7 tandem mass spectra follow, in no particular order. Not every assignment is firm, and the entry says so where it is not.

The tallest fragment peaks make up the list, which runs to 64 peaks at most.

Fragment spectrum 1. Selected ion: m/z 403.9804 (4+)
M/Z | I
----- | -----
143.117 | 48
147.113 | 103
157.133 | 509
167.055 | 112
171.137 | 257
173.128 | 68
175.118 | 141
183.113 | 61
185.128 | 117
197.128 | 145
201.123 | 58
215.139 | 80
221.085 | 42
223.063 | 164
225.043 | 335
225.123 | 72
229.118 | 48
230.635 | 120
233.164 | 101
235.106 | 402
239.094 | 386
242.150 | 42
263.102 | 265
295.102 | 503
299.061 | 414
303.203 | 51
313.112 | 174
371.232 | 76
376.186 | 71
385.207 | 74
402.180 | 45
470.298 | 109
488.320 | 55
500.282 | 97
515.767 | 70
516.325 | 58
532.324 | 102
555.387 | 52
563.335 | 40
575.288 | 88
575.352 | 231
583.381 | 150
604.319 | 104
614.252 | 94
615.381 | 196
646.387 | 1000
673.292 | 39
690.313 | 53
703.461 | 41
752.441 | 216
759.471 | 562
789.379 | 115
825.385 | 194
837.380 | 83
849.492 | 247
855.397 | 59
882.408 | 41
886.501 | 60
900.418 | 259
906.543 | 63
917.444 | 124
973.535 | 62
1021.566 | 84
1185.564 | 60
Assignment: no peptide assigned

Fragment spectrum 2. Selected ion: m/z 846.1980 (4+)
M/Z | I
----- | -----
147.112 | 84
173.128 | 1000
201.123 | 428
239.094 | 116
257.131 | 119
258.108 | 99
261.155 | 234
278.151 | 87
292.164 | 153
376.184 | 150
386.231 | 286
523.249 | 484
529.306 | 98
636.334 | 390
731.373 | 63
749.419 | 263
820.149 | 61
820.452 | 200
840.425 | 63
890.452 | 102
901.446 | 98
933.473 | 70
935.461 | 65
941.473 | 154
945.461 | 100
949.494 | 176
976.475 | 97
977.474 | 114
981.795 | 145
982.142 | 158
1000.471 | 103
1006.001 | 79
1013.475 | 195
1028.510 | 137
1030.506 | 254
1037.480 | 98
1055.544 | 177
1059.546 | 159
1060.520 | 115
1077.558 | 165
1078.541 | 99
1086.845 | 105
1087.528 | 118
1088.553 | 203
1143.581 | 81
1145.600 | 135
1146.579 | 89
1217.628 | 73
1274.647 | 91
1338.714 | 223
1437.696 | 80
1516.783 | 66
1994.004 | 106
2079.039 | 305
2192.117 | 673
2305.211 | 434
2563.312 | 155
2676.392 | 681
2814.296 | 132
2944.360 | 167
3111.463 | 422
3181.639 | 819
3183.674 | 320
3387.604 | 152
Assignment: SIVDYKPNLDLLEQQH[Carbamidomethyl]QLIQEALIFDNK
P(correct): 0.65
Lower-ranked matches: something else (confidence 0.35)
Peaks accounted for: 173.13 = a2; 3181.64 = y26; 2676.39 = y22; 2192.12 = b18; 523.25 = y4; 2305.21 = b19; 201.12 = b2; 636.33 = y5; 2079.04 = b17; 749.42 = y6; 261.16 = y2; 1338.71 = y22 2+; 820.45 = y7; 949.49 = y8; 1077.56 = y9; 1059.55 = y9-H2O; 292.16 = YK internal; 376.18 = y3; 1060.52 = y9-NH3; 1994.00 = y16-NH3; 258.11 = EQ internal; 147.11 = y1; 1006.00 = y16 2+; 731.37 = b18 3+

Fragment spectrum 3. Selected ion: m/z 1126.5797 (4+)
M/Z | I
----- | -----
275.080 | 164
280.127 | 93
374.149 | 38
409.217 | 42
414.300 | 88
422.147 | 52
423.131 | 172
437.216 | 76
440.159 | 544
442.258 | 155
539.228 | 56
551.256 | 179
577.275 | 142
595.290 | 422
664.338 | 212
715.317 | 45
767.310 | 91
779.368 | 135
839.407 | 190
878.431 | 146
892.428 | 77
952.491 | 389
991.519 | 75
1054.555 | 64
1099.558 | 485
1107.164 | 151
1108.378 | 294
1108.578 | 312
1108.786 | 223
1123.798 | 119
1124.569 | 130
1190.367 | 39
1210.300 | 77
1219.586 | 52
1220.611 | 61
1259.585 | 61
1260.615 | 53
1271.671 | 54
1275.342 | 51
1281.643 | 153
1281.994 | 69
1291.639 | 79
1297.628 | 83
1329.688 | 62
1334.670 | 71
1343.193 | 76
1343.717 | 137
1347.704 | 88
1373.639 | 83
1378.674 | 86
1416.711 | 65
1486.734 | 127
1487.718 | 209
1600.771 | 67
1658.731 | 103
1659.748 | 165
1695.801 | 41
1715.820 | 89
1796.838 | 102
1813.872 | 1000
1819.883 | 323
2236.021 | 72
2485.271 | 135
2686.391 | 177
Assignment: unknown

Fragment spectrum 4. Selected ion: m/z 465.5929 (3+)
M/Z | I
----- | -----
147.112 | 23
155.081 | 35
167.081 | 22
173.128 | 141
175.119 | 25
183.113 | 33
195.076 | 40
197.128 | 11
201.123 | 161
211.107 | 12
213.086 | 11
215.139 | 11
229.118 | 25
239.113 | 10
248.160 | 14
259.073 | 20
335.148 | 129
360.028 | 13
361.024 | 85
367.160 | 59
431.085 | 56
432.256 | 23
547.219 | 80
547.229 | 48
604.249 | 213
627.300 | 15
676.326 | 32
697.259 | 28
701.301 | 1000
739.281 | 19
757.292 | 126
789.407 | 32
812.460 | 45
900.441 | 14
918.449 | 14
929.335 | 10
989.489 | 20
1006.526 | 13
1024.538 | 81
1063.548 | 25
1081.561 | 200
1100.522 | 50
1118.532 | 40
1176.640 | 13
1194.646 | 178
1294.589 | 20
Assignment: TVIGPDGHK[Methyl]EVTK
P(correct): 0.70
Lower-ranked matches: TVIGPDGHKE[Methyl]VTK (confidence 0.15); something else (confidence 0.15)
The site of the modification is ambiguous.
Species: Homo sapiens
Peaks accounted for, assuming the first: 1081.56 = y10; 1194.65 = y11; 201.12 = b2; 173.13 = a2; 1024.54 = y9; 812.46 = y7; 183.11 = b2-H2O; 1063.55 = y10-H2O; 147.11 = y1; 248.16 = y2; 1006.53 = y9-H2O; 1176.64 = y11-H2O

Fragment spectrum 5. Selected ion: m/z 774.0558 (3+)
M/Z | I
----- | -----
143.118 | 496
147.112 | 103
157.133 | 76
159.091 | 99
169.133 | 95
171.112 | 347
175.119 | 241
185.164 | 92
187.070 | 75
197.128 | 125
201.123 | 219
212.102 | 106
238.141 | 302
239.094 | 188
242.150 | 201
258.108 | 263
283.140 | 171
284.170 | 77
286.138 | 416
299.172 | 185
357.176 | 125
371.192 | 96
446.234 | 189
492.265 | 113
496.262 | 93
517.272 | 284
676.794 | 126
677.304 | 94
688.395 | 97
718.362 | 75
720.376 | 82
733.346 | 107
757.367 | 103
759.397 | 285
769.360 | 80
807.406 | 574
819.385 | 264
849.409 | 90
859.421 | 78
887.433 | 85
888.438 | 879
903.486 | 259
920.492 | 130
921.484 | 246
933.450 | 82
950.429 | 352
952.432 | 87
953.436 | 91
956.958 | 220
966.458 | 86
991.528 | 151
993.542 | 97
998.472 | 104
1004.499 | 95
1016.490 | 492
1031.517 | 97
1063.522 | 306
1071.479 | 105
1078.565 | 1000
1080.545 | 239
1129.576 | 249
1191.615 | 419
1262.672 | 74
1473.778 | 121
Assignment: LK[Methyl]SM[Oxidation]EAEMIQLQEELAAAER
P(correct): 0.80
Lower-ranked matches: LK[Methyl]SMEAEM[Oxidation]IQLQEELAAAER (confidence 0.05); something else (confidence 0.15)
The site of the modification is ambiguous.
Species: Homo sapiens
Peaks accounted for, assuming the first: 888.44 = y8; 1016.49 = y9; 950.43 = b8; 1063.52 = b9; 759.40 = y7; 517.27 = y5; 819.39 = b7; 1129.58 = y10; 175.12 = y1; 446.23 = y4; 371.19 = y7-H2O 2+

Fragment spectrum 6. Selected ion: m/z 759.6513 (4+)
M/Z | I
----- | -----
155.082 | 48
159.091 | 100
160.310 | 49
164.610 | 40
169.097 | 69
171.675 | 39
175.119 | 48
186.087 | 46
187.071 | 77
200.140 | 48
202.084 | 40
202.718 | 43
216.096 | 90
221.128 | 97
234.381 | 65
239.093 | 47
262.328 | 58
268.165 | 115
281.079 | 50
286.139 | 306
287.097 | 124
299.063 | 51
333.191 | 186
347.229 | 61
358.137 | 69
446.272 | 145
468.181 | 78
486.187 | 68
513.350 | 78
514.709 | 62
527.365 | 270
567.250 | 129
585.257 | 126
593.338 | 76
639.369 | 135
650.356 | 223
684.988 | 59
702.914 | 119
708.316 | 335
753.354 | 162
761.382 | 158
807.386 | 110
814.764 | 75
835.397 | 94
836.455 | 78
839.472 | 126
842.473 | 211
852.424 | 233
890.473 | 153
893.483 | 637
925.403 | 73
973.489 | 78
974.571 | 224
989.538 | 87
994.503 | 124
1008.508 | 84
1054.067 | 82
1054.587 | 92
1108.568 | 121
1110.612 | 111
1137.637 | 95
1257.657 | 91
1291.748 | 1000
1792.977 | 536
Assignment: DGNASGTTLLEALDC[Carbamidomethyl]ILPPTRPTDK[Methyl]PLR
P(correct): 0.30
Lower-ranked matches: something else (confidence 0.70)
Peaks accounted for: 1291.75 = y11; 893.48 = y24 3+; 1792.98 = y15; 527.37 = y4; 650.36 = PPTRPT internal; 839.47 = y14 2+; 287.10 = b3; 702.91 = y12 2+; 216.10 = ASG internal; 358.14 = b4; 175.12 = y1

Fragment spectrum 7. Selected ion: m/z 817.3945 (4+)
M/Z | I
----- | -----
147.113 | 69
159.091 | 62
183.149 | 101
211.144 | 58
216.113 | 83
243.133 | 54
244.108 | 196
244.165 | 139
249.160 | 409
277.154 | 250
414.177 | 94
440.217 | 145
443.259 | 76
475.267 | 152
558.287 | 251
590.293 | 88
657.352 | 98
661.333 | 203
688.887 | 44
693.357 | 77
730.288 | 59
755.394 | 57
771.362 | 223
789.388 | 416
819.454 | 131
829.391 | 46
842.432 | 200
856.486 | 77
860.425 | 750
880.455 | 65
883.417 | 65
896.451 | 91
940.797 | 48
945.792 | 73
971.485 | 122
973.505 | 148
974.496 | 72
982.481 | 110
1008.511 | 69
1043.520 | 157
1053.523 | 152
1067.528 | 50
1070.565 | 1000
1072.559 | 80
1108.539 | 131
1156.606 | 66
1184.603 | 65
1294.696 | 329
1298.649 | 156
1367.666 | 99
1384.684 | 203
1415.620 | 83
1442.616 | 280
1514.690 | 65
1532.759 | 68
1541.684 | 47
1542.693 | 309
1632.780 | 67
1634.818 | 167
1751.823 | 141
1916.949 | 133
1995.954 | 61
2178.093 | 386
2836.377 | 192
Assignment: GWSTPPIC[Carbamidomethyl]SFTK[Formyl]GEC[Carbamidomethyl]HVPILEANVDAQPK
P(correct): 0.35
Lower-ranked matches: something else (confidence 0.65)
Peaks accounted for: 1294.70 = y12; 558.29 = y5; 842.43 = y8; 244.11 = b2; 244.17 = y2; 971.49 = y9; 657.35 = y6; 414.18 = b4-H2O; 216.11 = a2; 443.26 = y4; 945.79 = y25 3+; 147.11 = y1; 1184.60 = y21 2+; 159.09 = Imm-W; 1067.53 = y19 2+

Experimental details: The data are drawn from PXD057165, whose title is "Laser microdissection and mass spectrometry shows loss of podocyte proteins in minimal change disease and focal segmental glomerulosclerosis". Sample organism: Homo sapiens. Protease used: trypsin. Source instrument: Q Exactive.